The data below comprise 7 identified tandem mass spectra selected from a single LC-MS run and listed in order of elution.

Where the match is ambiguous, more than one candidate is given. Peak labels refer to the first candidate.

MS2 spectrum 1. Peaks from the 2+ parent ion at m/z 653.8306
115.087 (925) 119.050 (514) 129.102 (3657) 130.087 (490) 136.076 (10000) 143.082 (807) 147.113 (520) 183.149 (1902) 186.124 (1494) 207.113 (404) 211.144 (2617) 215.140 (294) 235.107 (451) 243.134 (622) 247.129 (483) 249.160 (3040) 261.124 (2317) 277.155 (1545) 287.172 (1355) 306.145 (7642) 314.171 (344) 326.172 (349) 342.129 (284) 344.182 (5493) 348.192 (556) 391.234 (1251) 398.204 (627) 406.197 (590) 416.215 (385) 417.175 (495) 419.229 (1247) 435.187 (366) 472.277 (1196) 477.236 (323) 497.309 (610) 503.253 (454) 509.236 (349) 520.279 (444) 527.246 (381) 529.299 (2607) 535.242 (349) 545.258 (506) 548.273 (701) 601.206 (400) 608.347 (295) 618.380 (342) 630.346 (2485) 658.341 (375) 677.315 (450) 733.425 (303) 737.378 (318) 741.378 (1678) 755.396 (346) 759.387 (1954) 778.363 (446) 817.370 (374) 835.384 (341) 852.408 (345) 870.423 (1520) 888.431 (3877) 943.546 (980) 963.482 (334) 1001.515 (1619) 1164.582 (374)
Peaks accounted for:
- 247.129: y2 +LD
- 344.182: y3 +P
- 472.277: y4 +K
- 529.299: y5 +G
- 630.346: y6 +T
- 759.387: y7 +E
- 888.431: y8 +Q(deam)
- 1001.515: y9 +L
- 1164.582: y10 +Y
- 143.082: b2 +AA
- 306.145: b3 +Y
- 419.229: b4 +L
- 548.273: b5 +Q(deam)
- 677.315: b6 +E
- 778.363: b7 +T
- 835.384: b8 +G
- 963.482: b9 +K
- 326.172: y3-H2O
- 741.378: y7-H2O
- 870.423: y8-H2O
- 817.370: b8-H2O
- 115.087: a2
- 391.234: a4
- 520.279: a5
- 183.149: internal-PL-CO
- 186.124: internal-GK
- 207.113: internal-AY-CO
- 211.144: internal-PL
- 215.140: internal-LQ(deam)-CO
- 235.107: internal-AY
- 243.134: internal-LQ(deam)
- 249.160: internal-YL-CO
- 277.155: internal-YL
- 287.172: internal-TGK
- 348.192: internal-AYL
- 406.197: internal-YLQ(deam)
- 416.215: internal-ETGK
- 477.236: internal-AYLQ(deam)
- 535.242: internal-YLQ(deam)E
- 136.076: immonium Y
Sequences that fit:
- AAYLQ(deam)ETGKPLD | 0.99
Modified residues: deamidation on Q5
Chemical formula: C58H91N13O21
Monoisotopic mass: 1305.6452 Da
Cleavages seen: 9 of 11

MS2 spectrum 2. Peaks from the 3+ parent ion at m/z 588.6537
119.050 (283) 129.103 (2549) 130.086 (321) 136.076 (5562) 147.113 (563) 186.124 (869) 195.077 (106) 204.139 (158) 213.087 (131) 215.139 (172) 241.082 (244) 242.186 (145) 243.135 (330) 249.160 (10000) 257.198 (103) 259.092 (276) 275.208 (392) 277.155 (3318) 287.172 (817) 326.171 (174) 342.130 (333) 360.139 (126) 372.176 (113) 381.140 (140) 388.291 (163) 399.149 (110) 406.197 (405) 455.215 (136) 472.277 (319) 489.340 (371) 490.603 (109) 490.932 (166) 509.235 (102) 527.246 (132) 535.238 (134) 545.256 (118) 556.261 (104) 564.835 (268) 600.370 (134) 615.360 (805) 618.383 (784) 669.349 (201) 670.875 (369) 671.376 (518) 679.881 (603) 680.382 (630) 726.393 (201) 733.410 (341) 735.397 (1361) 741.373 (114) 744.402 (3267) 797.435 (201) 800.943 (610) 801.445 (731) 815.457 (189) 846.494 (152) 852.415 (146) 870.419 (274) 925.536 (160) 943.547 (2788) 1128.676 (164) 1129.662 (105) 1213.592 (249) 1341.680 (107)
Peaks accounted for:
- 147.113: y1 +K
- 275.208: y2 +K
- 388.291: y3 +L
- 489.340: y4 +T
- 618.383: y5 +E
- 733.410: y6 +D
- 846.494: y7 +L
- 943.547: y8 +P
- 472.277: y8^2
- 564.835: y10^2 +GK
- 615.360: y11^2 +T
- 679.881: y12^2 +E
- 744.402: y13^2 +Q(deam)
- 800.943: y14^2 +L
- 277.155: b2 +YL
- 406.197: b3 +Q(deam)
- 535.238: b4 +E
- 129.103: y1-H2O
- 130.086: y1-NH3
- 257.198: y2-H2O
- 600.370: y5-H2O
- 925.536: y8-H2O
- 670.875: y12-H2O^2
- 735.397: y13-H2O^2
- 249.160: a2
- 186.124: internal-GK
- 215.139: internal-TL
- 241.082: internal-Q(deam)E-H2O
- 242.186: internal-LK
- 243.135: internal-LQ(deam)
- 259.092: internal-Q(deam)E
- 287.172: internal-TGK
- 326.171: internal-PLD
- 342.130: internal-Q(deam)ET-H2O
- 360.139: internal-Q(deam)ET
- 372.176: internal-LQ(deam)E
- 455.215: internal-PLDE
- 556.261: internal-PLDET
- 669.349: internal-PLDETL
- 136.076: immonium Y
- 671.376: y12-H2O^2 isotope
- 680.382: y12^2 isotope
- 801.445: y14^2 isotope
Sequences that fit:
- YLQ(deam)ETGKPLDETLKK | 0.99
Modified residues: deamidation on Q3
Chemical formula: C79H130N18O27
Monoisotopic mass: 1762.9353 Da
Cleavages seen: 13 of 14

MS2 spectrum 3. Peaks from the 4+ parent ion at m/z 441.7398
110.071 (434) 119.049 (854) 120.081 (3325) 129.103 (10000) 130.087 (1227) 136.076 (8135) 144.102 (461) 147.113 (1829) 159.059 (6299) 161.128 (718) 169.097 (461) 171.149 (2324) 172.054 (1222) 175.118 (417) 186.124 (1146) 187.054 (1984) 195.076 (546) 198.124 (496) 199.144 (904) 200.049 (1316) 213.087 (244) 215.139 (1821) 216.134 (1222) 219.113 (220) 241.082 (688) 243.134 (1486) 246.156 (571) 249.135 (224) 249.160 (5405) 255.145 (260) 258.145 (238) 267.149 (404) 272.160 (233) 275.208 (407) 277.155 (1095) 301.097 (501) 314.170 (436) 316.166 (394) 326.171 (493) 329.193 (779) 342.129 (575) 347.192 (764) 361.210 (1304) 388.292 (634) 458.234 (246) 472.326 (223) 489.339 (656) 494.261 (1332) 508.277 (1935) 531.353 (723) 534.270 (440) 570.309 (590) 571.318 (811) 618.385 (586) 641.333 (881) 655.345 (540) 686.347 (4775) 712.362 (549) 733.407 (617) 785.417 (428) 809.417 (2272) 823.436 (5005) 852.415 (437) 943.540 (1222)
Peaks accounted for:
- 147.113: y1 +K
- 275.208: y2 +K
- 388.292: y3 +L
- 489.339: y4 +T
- 618.385: y5 +E
- 733.407: y6 +D
- 943.540: y8 +PL
- 277.155: b2 +YL
- 809.417: b14^2
- 129.103: y1-H2O
- 130.087: y1-NH3
- 249.160: a2
- 326.171: internal-PLD
- 136.076: immonium Y
Sequences that fit:
- YLQ(deam)ETGKPLDETLKK | 0.95
Modified residues: deamidation on Q3
Chemical formula: C79H130N18O27
Monoisotopic mass: 1762.9353 Da
Cleavages seen: 8 of 14

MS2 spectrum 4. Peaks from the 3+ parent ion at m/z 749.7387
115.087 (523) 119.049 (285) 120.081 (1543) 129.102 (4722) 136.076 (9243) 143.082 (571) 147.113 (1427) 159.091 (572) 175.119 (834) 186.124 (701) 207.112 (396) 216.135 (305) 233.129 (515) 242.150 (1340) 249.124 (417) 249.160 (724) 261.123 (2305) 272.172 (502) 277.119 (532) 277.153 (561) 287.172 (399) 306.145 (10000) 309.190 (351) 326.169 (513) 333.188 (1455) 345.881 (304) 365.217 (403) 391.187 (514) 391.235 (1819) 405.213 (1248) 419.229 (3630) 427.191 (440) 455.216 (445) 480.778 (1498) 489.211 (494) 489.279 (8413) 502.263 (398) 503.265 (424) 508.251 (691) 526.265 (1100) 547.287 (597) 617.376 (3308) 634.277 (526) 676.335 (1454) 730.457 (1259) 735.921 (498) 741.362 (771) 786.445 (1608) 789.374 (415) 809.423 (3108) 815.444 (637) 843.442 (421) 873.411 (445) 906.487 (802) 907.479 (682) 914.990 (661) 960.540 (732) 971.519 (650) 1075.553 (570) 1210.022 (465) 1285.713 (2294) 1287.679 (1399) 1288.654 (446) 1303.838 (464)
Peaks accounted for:
- 1285.713: y12
- 735.921: y14^2 +GK
- 786.445: y15^2 +T
- 914.990: y17^2 +QE
- 143.082: b2 +AA
- 306.145: b3 +Y
- 419.229: b4 +L
- 547.287: b5 +Q
- 676.335: b6 +E
- 1287.679: b12
- 906.487: y17-NH3^2
- 115.087: a2
- 391.235: a4
- 287.172: internal-TGK
- 326.169: internal-PLD
- 405.213: internal-YLQ
- 455.216: internal-PLDE
- 136.076: immonium Y
Sequences that fit:
- AAYLQETGKPLDETLKKALTG | 0.90
Modified residues: none
Chemical formula: C100H167N25O33
Monoisotopic mass: 2246.2158 Da
Cleavages seen: 8 of 20

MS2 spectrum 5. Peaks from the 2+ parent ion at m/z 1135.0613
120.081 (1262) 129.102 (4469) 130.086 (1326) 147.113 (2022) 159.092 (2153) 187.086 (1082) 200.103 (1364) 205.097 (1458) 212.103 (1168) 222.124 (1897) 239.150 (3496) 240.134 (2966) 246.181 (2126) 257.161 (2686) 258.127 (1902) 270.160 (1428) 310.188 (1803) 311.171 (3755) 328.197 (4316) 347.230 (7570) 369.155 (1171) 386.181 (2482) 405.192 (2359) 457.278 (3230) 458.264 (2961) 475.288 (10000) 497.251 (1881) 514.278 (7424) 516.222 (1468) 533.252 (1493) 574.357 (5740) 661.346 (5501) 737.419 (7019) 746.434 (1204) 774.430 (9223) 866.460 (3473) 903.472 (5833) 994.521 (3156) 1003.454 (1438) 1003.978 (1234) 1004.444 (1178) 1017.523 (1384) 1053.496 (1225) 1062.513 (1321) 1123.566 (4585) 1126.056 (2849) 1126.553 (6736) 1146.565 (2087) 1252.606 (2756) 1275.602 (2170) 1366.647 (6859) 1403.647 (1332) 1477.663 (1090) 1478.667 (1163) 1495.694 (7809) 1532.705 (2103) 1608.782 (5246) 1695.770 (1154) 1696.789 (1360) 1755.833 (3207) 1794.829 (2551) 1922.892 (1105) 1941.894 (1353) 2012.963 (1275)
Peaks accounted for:
- 147.113: y1 +K
- 246.181: y2 +V
- 347.230: y3 +T
- 475.288: y4 +Q
- 574.357: y5 +V
- 737.419: y6 +Y
- 866.460: y7 +E
- 994.521: y8 +Q
- 1123.566: y9 +E
- 1252.606: y10 +E
- 1366.647: y11 +N
- 1495.694: y12 +E
- 1608.782: y13 +I
- 1755.833: y14 +F
- 2012.963: y16 +AW
- 257.161: b2 +KQ
- 328.197: b3 +A
- 514.278: b4 +W
- 661.346: b5 +F
- 774.430: b6 +I
- 903.472: b7 +E
- 1017.523: b8 +N
- 1146.565: b9 +E
- 1275.602: b10 +E
- 1532.705: b12 +QE
- 1695.770: b13 +Y
- 1794.829: b14 +V
- 1922.892: b15 +Q
- 129.102: y1-H2O
- 130.086: y1-NH3
- 457.278: y4-H2O
- 458.264: y4-NH3
- 1478.667: y12-NH3
- 239.150: b2-H2O
- 240.134: b2-NH3
- 310.188: b3-H2O
- 311.171: b3-NH3
- 497.251: b4-NH3
- 1053.496: b17-NH3^2
- 746.434: a6
- 1126.056: precursor-H2O^2
- 1126.553: precursor-NH3^2
- 200.103: internal-QA
- 386.181: internal-QAW
- 405.192: internal-AWF
- 533.252: internal-QAWF
- 120.081: immonium F
- 159.092: immonium W
Sequences that fit:
- KQAWFIENEEQEYVQTVK | 0.99
Modified residues: none
Chemical formula: C103H153N25O33
Monoisotopic mass: 2268.1063 Da
Cleavages seen: 16 of 17

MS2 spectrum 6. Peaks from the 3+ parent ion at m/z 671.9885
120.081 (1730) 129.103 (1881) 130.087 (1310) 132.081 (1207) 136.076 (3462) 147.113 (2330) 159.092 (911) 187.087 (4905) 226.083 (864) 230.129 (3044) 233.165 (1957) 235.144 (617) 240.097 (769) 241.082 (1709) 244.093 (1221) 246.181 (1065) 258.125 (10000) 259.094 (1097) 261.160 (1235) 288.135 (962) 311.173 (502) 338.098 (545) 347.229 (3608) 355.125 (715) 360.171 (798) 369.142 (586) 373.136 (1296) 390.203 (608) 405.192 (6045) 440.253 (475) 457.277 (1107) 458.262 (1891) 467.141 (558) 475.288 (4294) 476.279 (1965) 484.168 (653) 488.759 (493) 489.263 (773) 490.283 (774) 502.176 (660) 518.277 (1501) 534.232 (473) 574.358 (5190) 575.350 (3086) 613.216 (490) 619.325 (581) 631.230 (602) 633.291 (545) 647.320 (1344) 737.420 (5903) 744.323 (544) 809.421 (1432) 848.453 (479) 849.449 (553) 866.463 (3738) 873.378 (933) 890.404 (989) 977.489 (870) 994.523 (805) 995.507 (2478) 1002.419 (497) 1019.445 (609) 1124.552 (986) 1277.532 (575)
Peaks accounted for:
- 147.113: y1 +K
- 246.181: y2 +V
- 347.229: y3 +T
- 475.288: y4 +Q
- 574.358: y5 +V
- 737.420: y6 +Y
- 866.463: y7 +E
- 995.507: y8 +Q(deam)
- 1124.552: y9 +E
- 258.125: b2 +AW
- 405.192: b3 +F
- 518.277: b4 +I
- 647.320: b5 +E
- 890.404: b7 +NE
- 1019.445: b8 +E
- 1277.532: b10 +Q(deam)E
- 129.103: y1-H2O
- 130.087: y1-NH3
- 457.277: y4-H2O
- 458.262: y4-NH3
- 848.453: y7-H2O
- 977.489: y8-H2O
- 873.378: b7-NH3
- 1002.419: b8-NH3
- 230.129: a2
- 490.283: a4
- 619.325: a5
- 226.083: internal-EN-H2O
- 233.165: internal-FI-CO
- 241.082: internal-EE-H2O
- 244.093: internal-EN
- 259.094: internal-EE
- 261.160: internal-FI
- 355.125: internal-ENE-H2O
- 373.136: internal-ENE
- 390.203: internal-FIE
- 502.176: internal-ENEE
- 120.081: immonium F
- 136.076: immonium Y
- 159.092: immonium W
Sequences that fit:
- AWFIENEEQ(deam)EYVQTVK | 0.95
Modified residues: deamidation on Q9
Chemical formula: C92H132N20O31
Monoisotopic mass: 2012.9367 Da
Cleavages seen: 13 of 15

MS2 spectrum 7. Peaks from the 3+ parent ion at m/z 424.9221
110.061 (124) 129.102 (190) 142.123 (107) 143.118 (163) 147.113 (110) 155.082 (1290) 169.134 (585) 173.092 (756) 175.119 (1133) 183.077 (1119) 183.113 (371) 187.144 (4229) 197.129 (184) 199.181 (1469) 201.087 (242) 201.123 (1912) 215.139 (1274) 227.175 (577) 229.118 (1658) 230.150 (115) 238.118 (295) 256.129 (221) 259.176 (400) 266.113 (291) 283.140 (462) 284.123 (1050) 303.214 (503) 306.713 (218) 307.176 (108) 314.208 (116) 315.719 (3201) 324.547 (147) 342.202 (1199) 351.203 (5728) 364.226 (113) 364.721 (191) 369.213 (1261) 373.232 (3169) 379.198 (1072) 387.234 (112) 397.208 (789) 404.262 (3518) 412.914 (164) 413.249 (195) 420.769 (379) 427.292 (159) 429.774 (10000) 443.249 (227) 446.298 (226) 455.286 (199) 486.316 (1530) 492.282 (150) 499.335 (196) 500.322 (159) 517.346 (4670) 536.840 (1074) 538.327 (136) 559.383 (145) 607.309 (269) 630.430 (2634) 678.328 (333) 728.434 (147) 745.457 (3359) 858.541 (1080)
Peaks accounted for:
- 175.119: y1 +R
- 303.214: y2 +K
- 404.262: y3 +T
- 517.346: y4 +L
- 259.176: y4^2
- 630.430: y5 +I
- 315.719: y5^2
- 745.457: y6 +D
- 373.232: y6^2
- 858.541: y7 +I
- 429.774: y7^2
- 486.316: y8^2 +I
- 324.547: y8^3
- 536.840: y9^2 +T
- 201.087: b2 +EA
- 387.234: y3-NH3
- 499.335: y4-H2O
- 500.322: y4-NH3
- 306.713: y5-H2O^2
- 728.434: y6-NH3
- 364.226: y6-H2O^2
- 364.721: y6-NH3^2
- 420.769: y7-H2O^2
- 183.077: b2-H2O
- 284.123: b3-H2O
- 397.208: b4-H2O
- 173.092: a2
- 187.144: internal-TI-CO
- 197.129: internal-TI-H2O
- 199.181: internal-II-CO
- 201.123: internal-ID-CO
- 215.139: internal-TI
- 227.175: internal-II
- 229.118: internal-ID
- 230.150: internal-TK
- 342.202: internal-IID
- 443.249: internal-TIID
- 455.286: internal-IIDI
Sequences that fit:
- EATIIDILTKR | 0.99
Modified residues: none
Chemical formula: C56H101N15O18
Monoisotopic mass: 1271.7449 Da
Cleavages seen: 9 of 10

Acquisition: Taxon: Homo sapiens. Precursors were fragmented using HCD.